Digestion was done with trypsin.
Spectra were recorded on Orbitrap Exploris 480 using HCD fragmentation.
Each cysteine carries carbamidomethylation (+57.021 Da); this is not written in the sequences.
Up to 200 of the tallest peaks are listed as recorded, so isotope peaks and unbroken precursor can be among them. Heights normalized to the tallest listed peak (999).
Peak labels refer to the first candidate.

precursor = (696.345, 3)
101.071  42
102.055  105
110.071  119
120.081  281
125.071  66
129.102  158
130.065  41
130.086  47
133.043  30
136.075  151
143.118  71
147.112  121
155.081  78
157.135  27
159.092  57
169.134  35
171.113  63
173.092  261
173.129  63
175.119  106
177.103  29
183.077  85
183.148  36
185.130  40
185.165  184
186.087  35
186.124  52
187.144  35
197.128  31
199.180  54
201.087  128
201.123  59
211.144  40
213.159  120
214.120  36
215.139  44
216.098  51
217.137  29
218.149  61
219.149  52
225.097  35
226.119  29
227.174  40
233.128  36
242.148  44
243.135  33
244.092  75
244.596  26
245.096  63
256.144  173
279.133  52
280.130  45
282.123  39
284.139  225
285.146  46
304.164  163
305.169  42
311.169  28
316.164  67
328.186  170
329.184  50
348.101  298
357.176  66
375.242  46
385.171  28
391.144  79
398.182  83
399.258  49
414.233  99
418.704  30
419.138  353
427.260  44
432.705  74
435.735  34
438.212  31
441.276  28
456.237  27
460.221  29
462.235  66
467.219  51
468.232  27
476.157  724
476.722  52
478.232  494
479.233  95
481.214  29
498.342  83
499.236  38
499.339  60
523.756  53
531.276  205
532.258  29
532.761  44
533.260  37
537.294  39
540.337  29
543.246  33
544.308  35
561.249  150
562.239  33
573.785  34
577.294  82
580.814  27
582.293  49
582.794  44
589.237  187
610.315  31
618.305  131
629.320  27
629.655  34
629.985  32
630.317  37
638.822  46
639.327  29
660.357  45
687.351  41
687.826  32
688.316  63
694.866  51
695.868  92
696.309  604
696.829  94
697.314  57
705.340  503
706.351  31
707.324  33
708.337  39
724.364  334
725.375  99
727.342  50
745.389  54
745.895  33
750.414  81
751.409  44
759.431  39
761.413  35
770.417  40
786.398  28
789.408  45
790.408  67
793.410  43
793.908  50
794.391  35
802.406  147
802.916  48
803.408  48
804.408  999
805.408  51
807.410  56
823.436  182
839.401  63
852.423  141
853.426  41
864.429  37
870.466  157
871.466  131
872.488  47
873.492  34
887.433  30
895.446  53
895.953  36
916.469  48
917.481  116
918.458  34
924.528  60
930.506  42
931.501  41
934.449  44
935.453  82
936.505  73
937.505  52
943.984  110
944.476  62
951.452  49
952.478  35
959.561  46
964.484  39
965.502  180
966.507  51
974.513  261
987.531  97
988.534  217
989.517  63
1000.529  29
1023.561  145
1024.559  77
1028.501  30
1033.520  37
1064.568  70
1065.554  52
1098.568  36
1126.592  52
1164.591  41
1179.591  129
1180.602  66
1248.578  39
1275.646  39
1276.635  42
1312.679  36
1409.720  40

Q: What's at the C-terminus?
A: Lysine [K].

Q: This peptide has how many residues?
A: 18 residues.

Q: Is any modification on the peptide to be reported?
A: Yes, it has oxidation on M16.

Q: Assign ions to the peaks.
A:
a1	102.06
immonium H	110.07
immonium F	120.08
y1-H2O	129.10
y1-NH3	130.09
y1	147.11
immonium W	159.09
a2	173.09
b2-H2O	183.08
b2	201.09
b3-H2O	280.13
int PWN	398.18
y4-CH4SO	414.23
y4-H2O	460.22
y4	478.23
y4 isotope	479.23
y5	577.29
y10++	580.81
y11-H2O++	629.32
y16+++	629.66
y16+++ isotope	629.99
y16+++ 2nd isotope	630.32
y6	724.36
int PWNTLD	727.34
y13++	745.39
y13++ isotope	745.90
y14-H2O++	793.41
y14-NH3++	793.91
b7-H2O	794.39
y14++	802.41
y7	823.44
y15++	895.45
y15++ isotope	895.95
b16-H2O++	918.46
y16-NH3++	935.45
y8	936.51
y8 isotope	937.51
y16++	943.98
y9	1023.56
y9 isotope	1024.56
y11	1275.65

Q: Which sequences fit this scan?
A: EAPWNTLDHSLVFVPM[+15.9949]SK [99%]
Probable co-eluting peptide: VGFVGGM[+15.9949]DIPLIR, 2+, precursor 695.38. Ions: y1 175.12, b3 304.16, y4 498.34, y8 930.51, y9 987.53